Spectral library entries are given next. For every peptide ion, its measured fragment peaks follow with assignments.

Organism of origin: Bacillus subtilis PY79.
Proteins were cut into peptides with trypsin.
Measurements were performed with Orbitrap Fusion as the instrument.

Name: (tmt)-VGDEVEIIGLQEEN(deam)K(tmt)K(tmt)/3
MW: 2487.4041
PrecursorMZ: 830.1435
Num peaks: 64
102.055 1 E immonium
120.081 1
136.076 2
159.133 2
173.056 1
175.119 1
176.160 5
178.234 13
188.160 3
188.746 1
194.197 1
204.344 1
211.108 1
215.141 1
219.397 1
223.120 1
230.170 37 tag ion
248.180 2
259.267 100
301.244 6 a(1)
302.098 2 internal GDE
315.264 3
329.239 7 b(1)
358.162 2 internal EVE
376.276 11 y(1)
386.261 2 b(2)
424.785 4 y(3)^2
453.192 1
501.288 18 b(3)
553.826 2 y(5)^2
575.409 7
576.407 11
602.334 3 a(4)
609.349 3 y(6)-17^2
617.860 2 y(6)^2
630.331 10 b(4)
674.399 2 y(7)^2
691.436 2
701.405 3 a(5)
712.031 2
729.399 15 b(5)
733.536 47 y(2)
815.995 2 y(10)^2
848.564 5 y(3)
858.443 47 b(6)
943.531 3 a(7)
949.531 2
971.526 24 b(7)
977.613 2 y(4)
1076.587 3
1084.612 10 b(8)
1106.656 3 y(5)
1141.628 10 b(9)
1156.649 3
1244.229 2
1246.689 5
1283.453 2
1403.828 10
1404.821 12 y(8)
1517.898 3 y(9)
2258.253 6
2312.270 12
2330.292 44
2487.421 71
Conf.: 0.99

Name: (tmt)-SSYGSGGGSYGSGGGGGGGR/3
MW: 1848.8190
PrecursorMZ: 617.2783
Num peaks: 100
104.249 2
107.967 11
110.071 6
112.311 2
115.050 3 internal GG
117.066 3 internal GS-28
119.049 3
120.081 4
132.323 2
132.770 2
136.076 83 Y immonium
137.940 2
145.061 7 internal GS
148.757 3
150.034 3
150.072 6
150.096 12
150.119 19
152.184 3
156.226 3
158.092 3 y(1)-17
171.076 4
175.119 10 y(1)
176.160 3
178.231 25
184.071 9 internal GSG-18
191.531 3
193.096 3 internal YG-28
202.082 6 internal GSG
205.097 4
214.616 3
221.092 4 internal YG
223.108 9
229.093 4 internal GGGG
230.170 24 tag ion
241.093 8
243.109 3
248.181 8
259.104 4 internal GSGG
259.269 59
262.117 3
270.155 4
272.136 4 y(3)-17
277.922 4
303.876 3
317.202 6 b(1)
318.112 8
347.174 8
350.660 7 y(10)-18^2
361.689 4
375.685 10
376.244 5 a(2)
376.276 10
386.179 6 y(5)-17
398.640 4
403.205 8 y(5)
404.196 5
404.236 12 b(2)
409.667 4
413.202 4
424.194 4
432.707 8
460.227 15 y(6)
467.216 5
476.222 5
486.325 8
517.249 24 y(7)
520.330 11
522.795 7
567.298 17 b(3)
574.270 54 y(8)
576.294 5
585.323 6
589.351 14
595.781 5
595.848 22
608.775 5
624.320 21 b(4)
661.303 30 y(9)
680.365 5
683.357 11 a(5)
693.340 5 b(5)-18
700.314 12 y(10)-18
701.307 6
711.353 25 b(5)
718.324 100 y(10)
752.416 5
768.374 21 b(6)
797.398 7 a(7)
825.396 14 b(7)
860.943 5
881.391 11 y(11)
882.414 48 b(8)
882.513 7
941.455 24 a(9)
951.439 48 b(9)-18
969.448 41 b(9)
1075.565 5
1233.696 24
1852.805 7
Conf.: 0.99